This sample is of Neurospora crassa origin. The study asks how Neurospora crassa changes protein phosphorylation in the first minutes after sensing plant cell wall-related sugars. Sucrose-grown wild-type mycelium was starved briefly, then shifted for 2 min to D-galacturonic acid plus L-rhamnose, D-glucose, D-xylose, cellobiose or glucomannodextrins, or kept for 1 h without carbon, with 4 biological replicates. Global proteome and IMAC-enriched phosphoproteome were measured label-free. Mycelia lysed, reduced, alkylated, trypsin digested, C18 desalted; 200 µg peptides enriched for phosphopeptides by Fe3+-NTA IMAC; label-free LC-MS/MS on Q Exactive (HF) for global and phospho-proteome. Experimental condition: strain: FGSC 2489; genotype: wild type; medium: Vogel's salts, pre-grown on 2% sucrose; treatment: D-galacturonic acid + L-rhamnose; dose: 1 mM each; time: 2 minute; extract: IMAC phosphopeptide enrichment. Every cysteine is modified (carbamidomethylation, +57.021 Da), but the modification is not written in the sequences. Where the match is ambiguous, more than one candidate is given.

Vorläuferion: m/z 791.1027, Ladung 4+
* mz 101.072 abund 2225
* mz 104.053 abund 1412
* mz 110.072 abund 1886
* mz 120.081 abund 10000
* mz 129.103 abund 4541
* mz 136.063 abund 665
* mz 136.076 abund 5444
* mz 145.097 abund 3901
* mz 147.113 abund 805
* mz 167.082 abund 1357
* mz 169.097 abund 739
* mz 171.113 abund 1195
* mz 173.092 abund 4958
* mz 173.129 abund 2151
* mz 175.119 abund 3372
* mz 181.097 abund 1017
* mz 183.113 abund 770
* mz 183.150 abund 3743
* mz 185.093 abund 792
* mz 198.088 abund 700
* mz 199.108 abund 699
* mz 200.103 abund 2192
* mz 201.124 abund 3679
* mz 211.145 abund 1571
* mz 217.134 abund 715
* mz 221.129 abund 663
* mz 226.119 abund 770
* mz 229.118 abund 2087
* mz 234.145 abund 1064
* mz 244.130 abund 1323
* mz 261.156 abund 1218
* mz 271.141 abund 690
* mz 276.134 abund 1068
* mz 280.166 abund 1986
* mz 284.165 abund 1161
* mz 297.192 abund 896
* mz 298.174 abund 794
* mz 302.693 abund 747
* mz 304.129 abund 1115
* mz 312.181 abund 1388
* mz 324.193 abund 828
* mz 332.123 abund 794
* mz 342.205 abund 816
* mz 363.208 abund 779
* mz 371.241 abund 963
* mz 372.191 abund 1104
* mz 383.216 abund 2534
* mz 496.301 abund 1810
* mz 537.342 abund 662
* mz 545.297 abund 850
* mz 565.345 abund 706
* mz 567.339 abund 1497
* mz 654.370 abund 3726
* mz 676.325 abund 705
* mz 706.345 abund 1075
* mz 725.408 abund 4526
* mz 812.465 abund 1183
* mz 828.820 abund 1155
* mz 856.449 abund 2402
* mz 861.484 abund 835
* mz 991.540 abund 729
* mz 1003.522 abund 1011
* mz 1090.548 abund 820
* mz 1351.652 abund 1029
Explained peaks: no ion series assigned
Top hit: none found